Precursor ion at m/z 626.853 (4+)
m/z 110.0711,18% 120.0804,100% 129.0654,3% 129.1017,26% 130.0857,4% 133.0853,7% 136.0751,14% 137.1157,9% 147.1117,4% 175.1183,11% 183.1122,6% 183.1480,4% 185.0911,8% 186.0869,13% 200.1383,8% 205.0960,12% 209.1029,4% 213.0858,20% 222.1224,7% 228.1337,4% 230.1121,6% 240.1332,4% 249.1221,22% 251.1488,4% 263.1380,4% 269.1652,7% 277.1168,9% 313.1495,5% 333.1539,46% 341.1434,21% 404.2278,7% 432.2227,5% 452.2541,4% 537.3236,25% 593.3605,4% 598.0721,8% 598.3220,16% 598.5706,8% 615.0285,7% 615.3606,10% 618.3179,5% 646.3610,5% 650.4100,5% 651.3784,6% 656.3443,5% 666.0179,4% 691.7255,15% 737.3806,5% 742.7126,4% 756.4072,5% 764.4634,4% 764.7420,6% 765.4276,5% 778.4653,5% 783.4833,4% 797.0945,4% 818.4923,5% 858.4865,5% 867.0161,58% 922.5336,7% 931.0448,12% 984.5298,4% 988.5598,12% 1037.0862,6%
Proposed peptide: FGQVPDQPAGLRLFTVQIPHKR - 99%
Chemical formula: C115H182N34O29
Explained intensity: 66%
From protein: Guanine nucleotide-exchange factor SEC12 (PREB, Q9HCU5)
Residues the ladder does not order: F1-G2, A9-V16, P19-K21
Identified fragments:
m/z 110.0711,18%(Imm-H) 120.0804,100%(Imm-F) 129.0654,3%(AG internal) 129.1017,26%(n/a) 130.0857,4%(n/a) 133.0853,7%(n/a) 136.0751,14%(n/a) 137.1157,9%(n/a) 147.1117,4%(n/a) 175.1183,11%(y1) 183.1122,6%(n/a) 183.1480,4%(n/a) 185.0911,8%(PD-CO internal) 186.0869,13%(GQ internal) 200.1383,8%(QV-CO internal) 205.0960,12%(b2) 209.1029,4%(n/a) 213.0858,20%(PD internal) 222.1224,7%(n/a) 228.1337,4%(QV internal) 230.1121,6%(n/a) 240.1332,4%(n/a) 249.1221,22%(FT internal) 251.1488,4%(n/a) 263.1380,4%(n/a) 269.1652,7%(y4^2) 277.1168,9%(n/a) 313.1495,5%(n/a) 333.1539,46%(b3) 341.1434,21%(PDQ internal) 404.2278,7%(a4) 432.2227,5%(b4) 452.2541,4%(n/a) 537.3236,25%(y4) 593.3605,4%(n/a) 598.0721,8%(n/a) 598.3220,16%(n/a) 598.5706,8%(n/a) 615.0285,7%(n/a) 615.3606,10%(n/a) 618.3179,5%(n/a) 646.3610,5%(n/a) 650.4100,5%(y5) 651.3784,6%(n/a) 656.3443,5%(n/a) 666.0179,4%(n/a) 691.7255,15%(y18^3) 737.3806,5%(n/a) 742.7126,4%(n/a) 756.4072,5%(n/a) 764.4634,4%(n/a) 764.7420,6%(n/a) 765.4276,5%(n/a) 778.4653,5%(y6) 783.4833,4%(n/a) 797.0945,4%(n/a) 818.4923,5%(y14^2) 858.4865,5%(n/a) 867.0161,58%(y15^2) 922.5336,7%(y16-NH3^2) 931.0448,12%(y16^2) 984.5298,4%(b18^2) 988.5598,12%(y17^2) 1037.0862,6%(y18^2)

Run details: Biological source: Homo sapiens. The study asks whether the androgen dihydrotestosterone changes the proteome of primary human proximal tubular epithelial cells, compared with estradiol and control treatment. Proteomes were quantified with a spike-in SILAC standard in 4 independent experiments, and each sample was fractionated before LC-MS. Sample conditions: material: primary proximal tubular epithelial cells; method: SILAC spike-in (heavy reference), Q Exactive. For these spectra the fragmentation method was HCD.